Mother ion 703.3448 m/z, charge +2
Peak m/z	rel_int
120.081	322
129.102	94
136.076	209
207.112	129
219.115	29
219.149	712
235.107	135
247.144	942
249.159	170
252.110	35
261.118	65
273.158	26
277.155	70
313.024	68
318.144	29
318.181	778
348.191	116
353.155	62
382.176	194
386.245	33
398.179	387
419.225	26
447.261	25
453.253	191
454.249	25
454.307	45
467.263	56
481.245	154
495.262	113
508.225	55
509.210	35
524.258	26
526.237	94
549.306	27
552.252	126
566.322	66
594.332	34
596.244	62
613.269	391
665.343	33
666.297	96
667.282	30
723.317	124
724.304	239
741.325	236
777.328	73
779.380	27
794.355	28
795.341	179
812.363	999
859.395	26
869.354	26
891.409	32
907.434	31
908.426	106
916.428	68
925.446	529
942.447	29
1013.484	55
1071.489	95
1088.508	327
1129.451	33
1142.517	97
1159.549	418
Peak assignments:
y2: 261.12
y3: 398.18
y4: 526.24
y5: 613.27
y6: 741.33
y7: 812.36
y8: 925.45
y9: 1088.51
y10: 1159.55
b2: 247.14
b3: 318.18
b4: 481.25
b5: 594.33
y4-18: 508.23
y4-17: 509.21
y5-17: 596.24
y6-18: 723.32
y6-17: 724.30
y7-18: 794.36
y7-17: 795.34
y8-18: 907.43
y8-17: 908.43
y9-17: 1071.49
y10-17: 1142.52
a2: 219.15
a4: 453.25
int. AY-28: 207.11
int. FA: 219.12
int. AY: 235.11
int. YI-28: 249.16
int. HN: 252.11
int. YI: 277.16
int. AYI: 348.19
int. SQH: 353.16
int. FAY: 382.18
int. AYIA: 419.23
int. FAYI: 495.26
imm(F): 120.08
imm(Y): 136.08
Best hit: VFAYIAQSQHNQ [confident, 99%]
Modifications: none | Chemical formula: C63H92N18O19 | Calculated mass: 1404.6786 Da | Precursor error: -2.5 ppm | Intensity explained: 88% | Bonds covered: 9 of 11 | Protein match: Low density lipoprotein receptor adapter protein 1 (LDLRAP1, Q5SW96) | Protein positions: 128-139 | Neutral mass: 1404.675 Da | Order not fixed by the main ion series: V1-F2, N11-Q12

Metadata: The sample was taken from Homo sapiens. Frag. method: HCD.